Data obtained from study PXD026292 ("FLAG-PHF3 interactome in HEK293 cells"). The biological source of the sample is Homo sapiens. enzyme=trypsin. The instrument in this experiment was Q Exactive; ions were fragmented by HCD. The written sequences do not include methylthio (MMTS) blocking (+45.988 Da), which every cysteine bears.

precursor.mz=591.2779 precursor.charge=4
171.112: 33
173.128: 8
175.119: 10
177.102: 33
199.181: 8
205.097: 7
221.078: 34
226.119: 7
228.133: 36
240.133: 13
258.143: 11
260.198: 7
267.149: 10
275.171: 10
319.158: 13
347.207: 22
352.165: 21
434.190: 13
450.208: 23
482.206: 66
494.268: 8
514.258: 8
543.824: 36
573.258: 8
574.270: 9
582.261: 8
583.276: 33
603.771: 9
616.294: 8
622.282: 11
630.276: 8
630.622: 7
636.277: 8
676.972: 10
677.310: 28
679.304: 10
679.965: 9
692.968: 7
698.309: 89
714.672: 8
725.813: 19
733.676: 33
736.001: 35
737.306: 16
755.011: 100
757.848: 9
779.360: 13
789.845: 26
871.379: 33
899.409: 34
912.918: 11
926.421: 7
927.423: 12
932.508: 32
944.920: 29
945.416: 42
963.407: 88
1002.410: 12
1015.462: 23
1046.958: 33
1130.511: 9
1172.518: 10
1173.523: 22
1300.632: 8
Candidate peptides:
1. VGLGFFYKDEDKPEDEM[+15.9949]AQK (very high)
PTMs: oxidation on M17 | From protein: Calmodulin-regulated spectrin-associated protein 3 (CAMSAP3, Q9P1Y5) | Protein positions: 883-902 | Measured neutral mass: 2361.082 Da | Order not fixed by the main ion series: D11-K12, P13-E14, E16-A18, Q19-K20
Ion assignments: 275.171: y2, 622.282: y5, 737.306: y6, 963.407: y8, 482.206: y8^2, 603.771: y10^2, 725.813: y12^2, 789.845: y13^2, 871.379: y14^2, 944.920: y15^2, 630.276: y15^3, 679.304: y16^3, 1046.958: y17^2, 698.309: y17^3, 736.001: y18^3, 755.011: y19^3, 514.258: b9^2, 258.143: y2-NH3, 899.409: y8-CH4SO, 945.416: y8-H2O, 450.208: y8-CH4SO^2, 757.848: y13-CH4SO^2, 912.918: y15-CH4SO^2, 926.421: b16-H2O^2, 171.112: int. GL, 177.102: int. GF-CO, 205.097: int. GF, 228.133: int. GLG, 352.165: int. GFF